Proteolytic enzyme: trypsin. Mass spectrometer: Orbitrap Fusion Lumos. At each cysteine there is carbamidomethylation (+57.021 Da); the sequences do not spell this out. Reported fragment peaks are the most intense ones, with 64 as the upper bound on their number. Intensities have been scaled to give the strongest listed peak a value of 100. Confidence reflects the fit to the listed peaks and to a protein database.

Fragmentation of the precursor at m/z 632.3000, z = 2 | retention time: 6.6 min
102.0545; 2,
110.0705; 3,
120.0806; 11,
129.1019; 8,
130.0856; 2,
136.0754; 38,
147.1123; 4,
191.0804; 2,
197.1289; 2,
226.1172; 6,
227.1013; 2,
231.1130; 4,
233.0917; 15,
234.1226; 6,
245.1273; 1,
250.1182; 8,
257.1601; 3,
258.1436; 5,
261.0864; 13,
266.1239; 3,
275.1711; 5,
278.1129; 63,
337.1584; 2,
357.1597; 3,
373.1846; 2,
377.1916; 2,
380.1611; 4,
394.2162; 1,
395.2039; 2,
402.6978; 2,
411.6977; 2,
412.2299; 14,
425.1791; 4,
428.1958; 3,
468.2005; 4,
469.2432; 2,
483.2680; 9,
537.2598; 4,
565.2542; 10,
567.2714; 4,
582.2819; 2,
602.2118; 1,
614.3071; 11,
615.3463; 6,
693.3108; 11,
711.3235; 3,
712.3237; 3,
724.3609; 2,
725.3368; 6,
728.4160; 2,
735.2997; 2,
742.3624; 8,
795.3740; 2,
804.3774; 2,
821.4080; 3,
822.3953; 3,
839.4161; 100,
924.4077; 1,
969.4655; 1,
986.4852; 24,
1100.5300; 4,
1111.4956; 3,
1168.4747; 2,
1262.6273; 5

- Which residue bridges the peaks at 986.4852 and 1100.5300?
  The spacing comes out at 114.0448. That corresponds to asparagine (N), residue mass 114.0429.

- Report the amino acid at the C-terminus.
  Lysine [K].

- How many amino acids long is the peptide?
  Its length is 10 residues.

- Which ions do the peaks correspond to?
  110.0705 imm H
120.0806 imm F
129.1019 y1-H2O
130.0856 y1-NH3
136.0754 imm Y
147.1123 y1
226.1172 int. PQ
245.1273 int. FP
250.1182 a2
257.1601 y2-H2O
258.1436 y2-NH3
261.0864 b2-NH3
266.1239 int. HQ
275.1711 y2
278.1129 b2
337.1584 int. AHQ
357.1597 int. PQM
373.1846 int. FPQ
394.2162 y3-H2O
395.2039 y3-NH3
411.6977 y7-NH3^2
412.2299 y3
425.1791 b3
428.1958 int. PQMA
468.2005 int. QMAH
483.2680 y4
565.2542 int. PQMAH
614.3071 y5
693.3108 int. PQMAHQ
725.3368 y6-NH3
742.3624 y6
822.3953 y7-NH3
839.4161 y7
969.4655 y8-NH3
986.4852 y8
1100.5300 y9

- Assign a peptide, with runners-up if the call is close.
  - YNFPQMAHQK	very strong, 99%

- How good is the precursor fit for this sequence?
  The calculated m/z is 632.3006, so the error is -0.9 ppm.

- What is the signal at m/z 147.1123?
  That peak, m/z 147.1123, is y1: the last residue (K), charge 1+.

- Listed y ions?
  y1, y2, y3, y4, y5, y6, y7, y8 and y9.

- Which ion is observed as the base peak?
  That peak, m/z 839.4161, is y7: the last 7 residues (PQMAHQK), charge 1+.